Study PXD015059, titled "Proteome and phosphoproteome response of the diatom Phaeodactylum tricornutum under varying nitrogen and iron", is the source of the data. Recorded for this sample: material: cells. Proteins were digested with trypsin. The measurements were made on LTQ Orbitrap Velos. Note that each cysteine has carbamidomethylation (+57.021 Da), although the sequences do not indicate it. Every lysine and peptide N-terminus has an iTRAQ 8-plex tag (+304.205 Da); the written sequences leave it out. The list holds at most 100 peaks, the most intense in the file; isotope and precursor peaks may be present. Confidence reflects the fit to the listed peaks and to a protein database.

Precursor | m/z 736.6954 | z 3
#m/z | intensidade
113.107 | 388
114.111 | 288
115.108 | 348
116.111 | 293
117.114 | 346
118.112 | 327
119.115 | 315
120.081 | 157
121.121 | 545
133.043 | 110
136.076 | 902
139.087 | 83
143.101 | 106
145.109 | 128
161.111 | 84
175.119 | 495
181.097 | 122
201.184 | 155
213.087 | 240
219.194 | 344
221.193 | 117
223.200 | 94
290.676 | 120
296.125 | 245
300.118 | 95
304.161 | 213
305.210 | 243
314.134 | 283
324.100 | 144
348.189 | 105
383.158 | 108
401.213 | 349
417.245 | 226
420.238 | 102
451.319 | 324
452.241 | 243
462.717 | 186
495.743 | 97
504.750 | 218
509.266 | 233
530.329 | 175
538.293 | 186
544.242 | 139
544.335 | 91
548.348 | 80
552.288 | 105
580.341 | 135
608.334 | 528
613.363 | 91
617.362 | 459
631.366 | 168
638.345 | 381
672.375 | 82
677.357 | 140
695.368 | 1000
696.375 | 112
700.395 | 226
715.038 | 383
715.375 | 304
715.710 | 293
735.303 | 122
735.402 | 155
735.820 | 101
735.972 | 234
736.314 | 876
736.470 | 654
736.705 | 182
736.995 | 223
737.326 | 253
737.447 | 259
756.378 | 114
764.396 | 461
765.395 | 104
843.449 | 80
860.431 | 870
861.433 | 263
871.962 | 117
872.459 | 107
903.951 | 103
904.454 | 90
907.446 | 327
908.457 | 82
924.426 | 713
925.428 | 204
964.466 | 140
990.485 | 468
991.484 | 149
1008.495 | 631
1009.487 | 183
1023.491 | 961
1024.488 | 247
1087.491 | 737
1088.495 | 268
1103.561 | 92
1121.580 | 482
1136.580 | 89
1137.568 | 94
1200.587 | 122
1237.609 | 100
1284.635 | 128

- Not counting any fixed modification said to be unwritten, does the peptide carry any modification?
  Yes. To report: oxidation on M1 and oxidation on M11.

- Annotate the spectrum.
  695.368 b4, 1023.491 y8-64, 136.076 imm(Y), 860.431 y7-64, 1087.491 y8, 924.426 y7, 1008.495 b7, 121.121 reporter ion, 608.334 b3, 175.119 y1, 1121.580 b8, 990.485 b7-18, 764.396 y6, 617.362 y5, 113.107 reporter ion, 115.108 reporter ion, 117.114 reporter ion, 907.446 b6, 118.112 reporter ion, 119.115 reporter ion, 116.111 reporter ion, 114.111 reporter ion, 314.134 internal-PDT, 1088.495 y8 13C, 861.433 y7-64 13C, 1024.488 y8-64 13C, 296.125 internal-PDT-18, 305.210 intact tag, 213.087 internal-PD, 509.266 b2, 700.395 y6-64, 417.245 y3, 304.161 y2, 925.428 y7 13C, 462.717 y7^2, 530.329 y4, 631.366 b4-64, 991.484 b7-18 13C, 324.100 internal-YC, 677.357 b4-18, 544.242 y8^2, 580.341 a3, 1284.635 b9, 696.375 b4 13C, 133.043 imm(C(cam)), 765.395 y6 13C, 300.118 internal-SPD, 1103.561 b8-18, 544.335 b3-64, 1136.580 y9-64, 908.457 b6 13C, 843.449 b6-64

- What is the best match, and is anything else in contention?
  M(ox)GVSPDTLYCM(ox)SLLER
Reliability: 0.99

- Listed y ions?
  y1, y2, y3, y4, y5, y6, y7 and y8.

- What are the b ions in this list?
  b2, b3, b4, b6, b7, b8 and b9.